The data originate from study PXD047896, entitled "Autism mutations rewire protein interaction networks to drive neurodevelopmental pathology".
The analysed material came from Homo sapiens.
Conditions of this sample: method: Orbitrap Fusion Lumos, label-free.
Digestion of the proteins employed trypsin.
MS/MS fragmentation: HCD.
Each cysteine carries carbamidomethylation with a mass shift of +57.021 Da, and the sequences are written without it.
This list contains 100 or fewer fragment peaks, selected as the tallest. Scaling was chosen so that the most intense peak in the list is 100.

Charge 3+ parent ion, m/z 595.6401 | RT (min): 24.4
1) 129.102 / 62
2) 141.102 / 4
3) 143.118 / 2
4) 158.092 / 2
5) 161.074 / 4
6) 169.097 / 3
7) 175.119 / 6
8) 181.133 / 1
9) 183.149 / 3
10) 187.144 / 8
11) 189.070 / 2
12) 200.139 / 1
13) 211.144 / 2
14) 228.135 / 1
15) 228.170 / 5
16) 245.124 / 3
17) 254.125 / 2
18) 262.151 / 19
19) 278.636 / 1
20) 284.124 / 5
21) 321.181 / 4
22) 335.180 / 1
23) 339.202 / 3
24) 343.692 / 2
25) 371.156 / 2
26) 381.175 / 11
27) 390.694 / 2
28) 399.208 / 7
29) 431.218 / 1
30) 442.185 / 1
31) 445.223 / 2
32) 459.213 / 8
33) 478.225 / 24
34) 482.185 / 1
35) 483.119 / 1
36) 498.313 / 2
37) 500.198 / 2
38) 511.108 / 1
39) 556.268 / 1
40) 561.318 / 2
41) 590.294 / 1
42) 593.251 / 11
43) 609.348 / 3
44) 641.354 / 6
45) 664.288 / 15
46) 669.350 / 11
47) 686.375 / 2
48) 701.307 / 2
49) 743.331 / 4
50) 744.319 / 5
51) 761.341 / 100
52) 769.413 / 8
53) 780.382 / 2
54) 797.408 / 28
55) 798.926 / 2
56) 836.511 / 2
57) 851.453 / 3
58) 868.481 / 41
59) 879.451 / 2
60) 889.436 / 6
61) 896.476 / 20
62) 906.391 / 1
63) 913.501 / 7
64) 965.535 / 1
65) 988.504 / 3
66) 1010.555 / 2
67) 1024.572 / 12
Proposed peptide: GMNRPIQVKPADSESR (prob. 99%)
PTMs: none; Molecular formula: C73H125N25O25S; Calculated monoisotopic mass: 1783.8999 Da; Precursor error: -0.8 ppm; Bonds covered: 12 of 15; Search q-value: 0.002; Measured neutral mass: 1783.898 Da; Cleavage: one end was not made by the enzyme; Residues the ladder does not order: G1-M2, N3-R4, S13-E14
Peak labels: 175.12 y1 | 262.15 y2 | 478.23 y4 | 593.25 y5 | 664.29 y6 | 761.34 y7 | 381.18 y7 2+ | 889.44 y8 | 445.22 y8 2+ | 988.50 y9 | 798.93 y14 2+ | 189.07 b2 | 459.21 b4 | 556.27 b5 | 278.64 b5 2+ | 669.35 b6 | 335.18 b6 2+ | 797.41 b7 | 399.21 b7 2+ | 896.48 b8 | 1024.57 b9 | 561.32 b10 2+ | 158.09 y1-NH3 | 245.12 y2-NH3 | 743.33 y7-H2O | 744.32 y7-NH3 | 442.19 b4-NH3 | 780.38 b7-NH3 | 390.69 b7-NH3 2+ | 879.45 b8-NH3 | 161.07 a2 | 431.22 a4 | 641.35 a6 | 769.41 a7 | 868.48 a8 | 141.10 PA-CO internal | 169.10 PA internal | 183.15 PI-CO internal | 200.14 QV-CO internal | 211.14 PI internal | 228.14 QV internal | 228.17 VK internal | 284.12 PAD internal | 339.20 PIQ internal | 371.16 PADS internal | 500.20 PADSE internal